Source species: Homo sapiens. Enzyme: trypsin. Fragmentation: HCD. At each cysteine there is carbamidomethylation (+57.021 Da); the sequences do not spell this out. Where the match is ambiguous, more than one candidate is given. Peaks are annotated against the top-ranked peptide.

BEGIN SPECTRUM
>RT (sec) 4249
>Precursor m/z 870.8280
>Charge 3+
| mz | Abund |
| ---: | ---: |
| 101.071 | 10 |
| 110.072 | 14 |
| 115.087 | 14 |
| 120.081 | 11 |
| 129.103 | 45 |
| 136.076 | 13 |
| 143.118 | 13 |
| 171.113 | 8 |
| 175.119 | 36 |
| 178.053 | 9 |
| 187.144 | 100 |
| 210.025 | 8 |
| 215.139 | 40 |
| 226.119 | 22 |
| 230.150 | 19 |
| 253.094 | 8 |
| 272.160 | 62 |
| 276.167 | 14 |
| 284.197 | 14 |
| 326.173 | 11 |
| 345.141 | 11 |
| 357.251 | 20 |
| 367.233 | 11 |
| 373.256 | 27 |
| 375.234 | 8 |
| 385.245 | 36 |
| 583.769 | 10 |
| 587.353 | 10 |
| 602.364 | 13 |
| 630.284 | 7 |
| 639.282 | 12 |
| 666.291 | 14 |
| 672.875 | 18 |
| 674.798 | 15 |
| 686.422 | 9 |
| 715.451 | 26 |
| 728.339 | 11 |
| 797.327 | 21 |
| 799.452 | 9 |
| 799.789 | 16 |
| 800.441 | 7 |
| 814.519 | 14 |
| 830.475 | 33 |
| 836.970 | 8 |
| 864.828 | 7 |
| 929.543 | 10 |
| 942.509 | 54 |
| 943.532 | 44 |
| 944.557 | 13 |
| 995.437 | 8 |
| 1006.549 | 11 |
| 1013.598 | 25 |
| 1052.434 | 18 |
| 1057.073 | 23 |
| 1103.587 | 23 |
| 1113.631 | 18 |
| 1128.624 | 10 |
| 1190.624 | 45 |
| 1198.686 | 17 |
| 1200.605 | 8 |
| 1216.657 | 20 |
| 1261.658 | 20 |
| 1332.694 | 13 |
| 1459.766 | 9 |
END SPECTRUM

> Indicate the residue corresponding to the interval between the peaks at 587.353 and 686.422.
Gap 99.069: valine (V), residue mass 99.068.

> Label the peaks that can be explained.
175.12 [y1]; 373.26 [y3]; 587.35 [y5]; 686.42 [y6]; 814.52 [y7]; 929.54 [y8]; 1216.66 [y11]; 672.88 [y12^2+]; 1459.77 [y13]; 942.51 [y17^2+]; 1006.55 [y18^2+]; 1057.07 [y19^2+]; 1113.63 [y20^2+]; 1198.69 [y22^2+]; 799.45 [y22^3+]; 215.14 [b2]; 272.16 [b3]; 385.25 [b4]; 367.23 [b4-H2O]; 187.14 [a2]; 357.25 [a4]; 864.83 [precursor-H2O^3+]; 143.12 [internal IG-CO]; 171.11 [internal IG]; 230.15 [internal TK]; 284.20 [internal IGI]; 326.17 [internal PDL]; 799.79 [y22^3+ isotope]

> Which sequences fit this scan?
TIGILTKPDLVDKGTEDKVVDVVR (prob. 99%)